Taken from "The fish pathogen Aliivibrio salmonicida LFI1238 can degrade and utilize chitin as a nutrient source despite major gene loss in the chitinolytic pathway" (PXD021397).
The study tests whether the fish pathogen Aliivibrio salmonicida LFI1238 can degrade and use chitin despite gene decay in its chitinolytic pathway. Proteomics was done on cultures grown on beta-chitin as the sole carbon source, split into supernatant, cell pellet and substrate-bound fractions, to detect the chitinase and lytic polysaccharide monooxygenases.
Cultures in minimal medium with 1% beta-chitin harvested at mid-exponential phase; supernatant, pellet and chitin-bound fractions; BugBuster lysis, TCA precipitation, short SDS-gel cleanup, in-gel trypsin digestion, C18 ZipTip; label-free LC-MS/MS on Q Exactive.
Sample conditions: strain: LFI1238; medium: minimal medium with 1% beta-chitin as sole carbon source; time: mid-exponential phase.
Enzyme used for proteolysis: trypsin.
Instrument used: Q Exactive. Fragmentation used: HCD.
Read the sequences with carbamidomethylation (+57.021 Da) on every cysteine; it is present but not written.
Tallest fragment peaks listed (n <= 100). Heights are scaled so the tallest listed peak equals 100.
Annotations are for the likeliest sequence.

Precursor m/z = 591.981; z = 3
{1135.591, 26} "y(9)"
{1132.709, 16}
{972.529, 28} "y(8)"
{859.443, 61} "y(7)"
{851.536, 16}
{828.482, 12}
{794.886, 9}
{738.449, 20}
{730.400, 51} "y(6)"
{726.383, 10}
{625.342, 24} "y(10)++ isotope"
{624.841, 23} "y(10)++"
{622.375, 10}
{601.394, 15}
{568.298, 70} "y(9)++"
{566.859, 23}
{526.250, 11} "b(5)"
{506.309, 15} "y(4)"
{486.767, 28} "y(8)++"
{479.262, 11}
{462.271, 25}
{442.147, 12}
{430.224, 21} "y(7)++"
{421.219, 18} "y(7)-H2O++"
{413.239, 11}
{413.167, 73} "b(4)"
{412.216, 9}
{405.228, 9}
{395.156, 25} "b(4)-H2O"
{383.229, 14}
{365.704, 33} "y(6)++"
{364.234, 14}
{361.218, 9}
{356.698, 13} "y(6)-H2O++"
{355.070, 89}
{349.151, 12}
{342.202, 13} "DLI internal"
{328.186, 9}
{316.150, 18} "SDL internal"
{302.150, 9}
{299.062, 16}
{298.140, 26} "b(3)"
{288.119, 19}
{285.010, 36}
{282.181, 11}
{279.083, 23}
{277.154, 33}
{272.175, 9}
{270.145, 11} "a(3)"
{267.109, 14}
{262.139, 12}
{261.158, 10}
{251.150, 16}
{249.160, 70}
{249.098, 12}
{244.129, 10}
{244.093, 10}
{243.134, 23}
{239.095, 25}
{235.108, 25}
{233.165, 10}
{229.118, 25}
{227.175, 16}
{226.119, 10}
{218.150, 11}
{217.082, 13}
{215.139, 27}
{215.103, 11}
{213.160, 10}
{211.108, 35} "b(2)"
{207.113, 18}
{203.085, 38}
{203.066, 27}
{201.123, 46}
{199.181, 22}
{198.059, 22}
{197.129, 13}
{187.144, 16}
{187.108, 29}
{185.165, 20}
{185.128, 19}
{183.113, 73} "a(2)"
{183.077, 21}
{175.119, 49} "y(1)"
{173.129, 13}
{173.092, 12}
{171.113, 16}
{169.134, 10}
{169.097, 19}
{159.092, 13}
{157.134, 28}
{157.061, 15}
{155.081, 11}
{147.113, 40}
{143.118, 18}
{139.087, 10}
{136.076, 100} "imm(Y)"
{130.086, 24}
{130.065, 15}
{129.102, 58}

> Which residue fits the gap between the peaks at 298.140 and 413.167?
The gap is 115.027, which matches aspartate (D), residue mass 115.027.

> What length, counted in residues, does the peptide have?
Peptide length = 15 residues.

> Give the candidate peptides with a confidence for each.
{"(pyro)-QVSDLIYIEHSAFIR": "90%"}
Further peaks fit a co-eluting peptide: M(ox)MYAEPAILHLLLDK [z=3] - y(1) 147.11, y(2) 262.14, b(2) 279.08, b(3) 442.15, y(5) 601.39, y(6) 738.45, y(7) 851.54, y(10) 1132.71